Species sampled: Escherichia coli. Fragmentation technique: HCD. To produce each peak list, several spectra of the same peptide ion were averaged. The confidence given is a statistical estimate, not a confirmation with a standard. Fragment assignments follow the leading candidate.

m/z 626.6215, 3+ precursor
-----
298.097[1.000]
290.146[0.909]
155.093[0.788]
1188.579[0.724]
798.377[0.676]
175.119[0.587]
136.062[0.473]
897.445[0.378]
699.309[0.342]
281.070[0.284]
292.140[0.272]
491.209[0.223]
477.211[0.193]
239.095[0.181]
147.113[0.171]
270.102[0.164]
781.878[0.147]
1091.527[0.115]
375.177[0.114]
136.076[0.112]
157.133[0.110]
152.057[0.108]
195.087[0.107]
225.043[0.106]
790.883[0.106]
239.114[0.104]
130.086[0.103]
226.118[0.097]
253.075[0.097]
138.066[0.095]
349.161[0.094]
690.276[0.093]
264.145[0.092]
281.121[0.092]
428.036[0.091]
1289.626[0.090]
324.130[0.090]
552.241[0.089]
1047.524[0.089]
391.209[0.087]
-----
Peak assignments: 175.12 [y1 +R], 290.15 [y2 +D], 552.24 [y4 +FD], 699.31 [y5 +F], 798.38 [y6 +V], 897.45 [y7 +V], 1091.53 [y9 +GH], 1188.58 [y10 +P], 1289.63 [y11 +T], 790.88 [y14++ +PGH], 298.10 [b2 +HC(cam)], 690.28 [b6], 491.21 [b9++ +PGH], 781.88 [y14-H2O++], 270.10 [a2], 195.09 [internal GH], 239.11 [internal HT], 292.14 [internal PGH], 391.21 [internal PGHV]
What it could be:
1) HC(cam)PGHTPGHVVFFDDR	99%
Mods: carbamidomethylation on C2 | Elemental formula: C83H116N26O23S | Calculated mass: 1876.8427 Da | Matched intensity: 63% | Source protein: Hydroxyacylglutathione hydrolase GloC (gloC, P75849)